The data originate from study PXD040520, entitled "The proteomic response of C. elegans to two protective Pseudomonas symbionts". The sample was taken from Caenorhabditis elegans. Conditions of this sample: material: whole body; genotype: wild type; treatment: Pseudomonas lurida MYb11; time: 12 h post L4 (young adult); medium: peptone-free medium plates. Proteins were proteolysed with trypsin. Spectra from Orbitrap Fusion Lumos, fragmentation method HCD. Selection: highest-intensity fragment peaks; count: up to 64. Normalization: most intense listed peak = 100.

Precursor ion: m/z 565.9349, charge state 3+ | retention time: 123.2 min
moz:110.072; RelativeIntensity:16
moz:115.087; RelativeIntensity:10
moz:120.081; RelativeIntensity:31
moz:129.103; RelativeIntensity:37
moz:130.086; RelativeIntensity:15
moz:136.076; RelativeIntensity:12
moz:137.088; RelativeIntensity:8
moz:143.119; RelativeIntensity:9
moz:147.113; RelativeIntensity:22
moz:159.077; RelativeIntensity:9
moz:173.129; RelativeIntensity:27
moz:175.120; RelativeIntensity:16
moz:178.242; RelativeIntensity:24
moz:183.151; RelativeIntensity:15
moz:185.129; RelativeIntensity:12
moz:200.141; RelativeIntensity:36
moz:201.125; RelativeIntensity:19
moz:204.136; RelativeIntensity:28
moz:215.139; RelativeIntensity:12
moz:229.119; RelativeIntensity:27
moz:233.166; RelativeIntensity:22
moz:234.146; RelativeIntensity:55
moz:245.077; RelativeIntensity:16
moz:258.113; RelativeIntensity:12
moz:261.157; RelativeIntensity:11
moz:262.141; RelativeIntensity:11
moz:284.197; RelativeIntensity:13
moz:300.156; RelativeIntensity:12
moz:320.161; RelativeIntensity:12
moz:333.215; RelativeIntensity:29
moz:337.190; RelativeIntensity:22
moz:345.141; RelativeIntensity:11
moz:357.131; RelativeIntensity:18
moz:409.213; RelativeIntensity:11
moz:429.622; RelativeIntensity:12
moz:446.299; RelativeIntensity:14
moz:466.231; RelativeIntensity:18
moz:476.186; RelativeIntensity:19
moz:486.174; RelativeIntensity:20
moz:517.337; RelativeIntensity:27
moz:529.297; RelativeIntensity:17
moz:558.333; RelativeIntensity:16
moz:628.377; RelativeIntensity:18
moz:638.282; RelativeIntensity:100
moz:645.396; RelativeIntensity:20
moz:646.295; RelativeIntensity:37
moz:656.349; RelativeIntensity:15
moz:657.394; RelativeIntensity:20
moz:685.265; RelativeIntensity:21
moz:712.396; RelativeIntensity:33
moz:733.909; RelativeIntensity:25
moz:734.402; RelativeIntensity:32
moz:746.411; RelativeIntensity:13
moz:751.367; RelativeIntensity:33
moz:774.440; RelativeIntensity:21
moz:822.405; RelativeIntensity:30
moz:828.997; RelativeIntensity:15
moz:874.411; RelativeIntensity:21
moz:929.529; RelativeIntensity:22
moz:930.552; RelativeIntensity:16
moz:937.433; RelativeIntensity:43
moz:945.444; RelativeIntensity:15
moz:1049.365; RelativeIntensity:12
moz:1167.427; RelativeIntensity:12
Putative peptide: MSQEVAIDALGDEW(+3.99)K
ID confidence: very likely
Error: +0.4 ppm
Intensity explained: 34%
Backbone bonds with an ion: 9 of 14
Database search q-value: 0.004
From protein: Small ribosomal subunit protein eS6 (rps-6, Q9NEN6)
Observed mass: 1694.783 Da
Order not shown by the fragments: M1-E4, V5-A6, G11-D12
Fragment matches: 129.103 y1-H2O, 130.086 y1-NH3, 147.113 y1, 284.197 internal VAI, 300.156 internal EVA, 320.161 y2-NH3, 337.190 y2, 345.141 internal SQE, 466.231 y3, 476.186 b4, 638.282 y5, 646.295 b6, 751.367 y6, 822.405 y7, 874.411 b8, 937.433 y8, 945.444 b9